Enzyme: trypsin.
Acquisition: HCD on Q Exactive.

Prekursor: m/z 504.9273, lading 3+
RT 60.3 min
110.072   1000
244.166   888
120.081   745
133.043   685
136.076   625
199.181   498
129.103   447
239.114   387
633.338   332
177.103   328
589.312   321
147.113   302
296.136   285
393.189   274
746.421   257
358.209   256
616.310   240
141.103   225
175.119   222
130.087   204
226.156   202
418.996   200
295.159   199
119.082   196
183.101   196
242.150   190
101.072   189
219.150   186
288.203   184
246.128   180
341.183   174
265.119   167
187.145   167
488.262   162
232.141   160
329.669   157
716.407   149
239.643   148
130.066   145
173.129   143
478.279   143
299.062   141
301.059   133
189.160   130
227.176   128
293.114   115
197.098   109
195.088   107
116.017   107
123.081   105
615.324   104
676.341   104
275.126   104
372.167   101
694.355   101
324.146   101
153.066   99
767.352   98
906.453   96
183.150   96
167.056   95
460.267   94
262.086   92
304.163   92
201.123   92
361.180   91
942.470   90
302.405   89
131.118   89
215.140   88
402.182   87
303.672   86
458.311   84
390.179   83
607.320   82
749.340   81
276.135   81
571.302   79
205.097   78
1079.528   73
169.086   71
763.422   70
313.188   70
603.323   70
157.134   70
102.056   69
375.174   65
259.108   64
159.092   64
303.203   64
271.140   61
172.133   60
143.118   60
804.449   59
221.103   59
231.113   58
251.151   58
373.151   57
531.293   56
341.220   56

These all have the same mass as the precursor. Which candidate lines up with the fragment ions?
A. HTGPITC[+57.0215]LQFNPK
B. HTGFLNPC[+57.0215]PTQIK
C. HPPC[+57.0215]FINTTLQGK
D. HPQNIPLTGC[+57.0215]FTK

Answer: A
Matched b and y fragment ions: 13 for A, 3 for B, 1 for C and 2 for D.

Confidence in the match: confident, 99%
Marked peaks:
147.113 y1+
244.166 y2+
358.209 y3+
633.338 y5+
746.421 y6+
906.453 y7+
239.114 b2+
296.136 b3+
393.189 b4+
197.098 b4++
607.320 b6+
304.163 b6++
767.352 b7+
129.103 y1-H2O+
130.087 y1-NH3+
226.156 y2-H2O+
341.183 y3-NH3+
616.310 y5-NH3+
221.103 b2-H2O+
375.174 b4-H2O+
488.262 b5-H2O+
589.312 b6-H2O+
295.159 b6-H2O++
749.340 b7-H2O+
390.179 int QFN
402.182 int C[+57.0215]LQ
101.072 immonium Q
110.072 immonium H
120.081 immonium F
133.043 immonium C(cam)